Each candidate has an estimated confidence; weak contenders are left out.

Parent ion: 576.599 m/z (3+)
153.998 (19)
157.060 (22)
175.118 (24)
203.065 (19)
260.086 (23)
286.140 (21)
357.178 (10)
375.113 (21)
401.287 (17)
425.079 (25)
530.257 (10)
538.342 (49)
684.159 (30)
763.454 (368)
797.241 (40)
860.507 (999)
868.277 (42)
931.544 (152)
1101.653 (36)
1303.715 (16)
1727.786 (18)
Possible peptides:
#1 C(+119.00)SDSDGLAPPQHLIR (confidence 0.85)
Monoisotopic mass: 1726.7767 Da
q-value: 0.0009
Protein match: Cellular tumor antigen p53 (TP53, P04637)
Location: 182-196
Measured neutral mass: 1726.775 Da
Assignments: y(1) 175.118, y(3) 401.287, y(4) 538.342, y(6) 763.454, y(7) 860.507, y(8) 931.544, y(10) 1101.653, y(12) 1303.715, b(3) 425.079, b(6) 684.159, b(7) 797.241, b(8) 868.277, p 1727.786, int(SD) 203.065, int(SDG) 260.086, int(DGL) 286.140, int(DGLA) 357.178, int(DSDG) 375.113

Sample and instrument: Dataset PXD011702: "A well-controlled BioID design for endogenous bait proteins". Organism(s): Homo sapiens. Experimental condition: strain: HCT116; material: cells; treatment: doxorubicin and biotin; dose: doxorubicin 1 µM; biotin 50 µM; time: 24 h; medium: McCoy's 5A with dialyzed FBS; extract: streptavidin enrichment of biotinylated proteins. The proteins had been digested by trypsin. Analysis was carried out on Q Exactive. Processing: isotope clusters collapsed and converted to charge 1; other peaks left as measured.